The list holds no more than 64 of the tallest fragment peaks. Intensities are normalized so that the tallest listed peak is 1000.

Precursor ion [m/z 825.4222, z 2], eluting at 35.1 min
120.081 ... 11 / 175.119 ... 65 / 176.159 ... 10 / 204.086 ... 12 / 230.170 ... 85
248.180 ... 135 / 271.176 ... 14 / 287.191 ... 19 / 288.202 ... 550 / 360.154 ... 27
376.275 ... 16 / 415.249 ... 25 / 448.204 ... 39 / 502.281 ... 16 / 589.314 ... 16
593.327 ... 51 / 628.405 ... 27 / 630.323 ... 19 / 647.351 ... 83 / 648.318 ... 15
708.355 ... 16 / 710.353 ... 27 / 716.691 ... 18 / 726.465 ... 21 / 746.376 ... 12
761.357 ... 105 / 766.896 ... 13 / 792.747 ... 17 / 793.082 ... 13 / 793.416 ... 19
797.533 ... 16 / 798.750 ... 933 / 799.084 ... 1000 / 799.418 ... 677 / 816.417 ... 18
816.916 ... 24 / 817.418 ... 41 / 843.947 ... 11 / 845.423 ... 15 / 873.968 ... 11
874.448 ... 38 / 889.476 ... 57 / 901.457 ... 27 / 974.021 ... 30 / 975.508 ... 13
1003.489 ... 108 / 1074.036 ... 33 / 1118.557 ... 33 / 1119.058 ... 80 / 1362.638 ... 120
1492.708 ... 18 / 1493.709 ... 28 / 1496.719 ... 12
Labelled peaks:
175.119,y1 +R
288.202,y2 +L
647.351,y5 +PFD
889.476,y7 +IE
287.191,b1 +[TMT6plex]-G
415.249,b2 +Q
502.281,b3 +S
589.314,b4 +S
761.357,b6 +GD
874.448,b7 +I
1003.489,b8 +E
1362.638,b11 +PFD
271.176,y2-NH3
630.323,y5-NH3
816.417,precursor-H2O 2+
360.154,internal PFD
120.081,immonium F
230.170,tag ion
816.916,precursor-H2O 2+ iso1
817.418,precursor-H2O 2+ iso2
Sequence: [TMT6plex]-GQSSGDIEPFDLR (very high, 99%)
Molecular formula: C68[13C]4H113N18[15N]O25 | Mass error: +2.4 ppm | Explained intensity: 30% | Bond coverage: 9 of 12 | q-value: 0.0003 | Order not fixed by the main ion series: G5-D6, P9-D11

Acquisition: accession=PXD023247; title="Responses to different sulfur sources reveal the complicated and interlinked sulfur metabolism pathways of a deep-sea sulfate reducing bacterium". The biological material was derived from Oceanidesulfovibrio marinus. Sample conditions: run type: fraction series; strain: CS1; material: cells. Protein digestion was performed with trypsin. Peptides were fragmented with HCD and the spectra were recorded on Q Exactive Plus.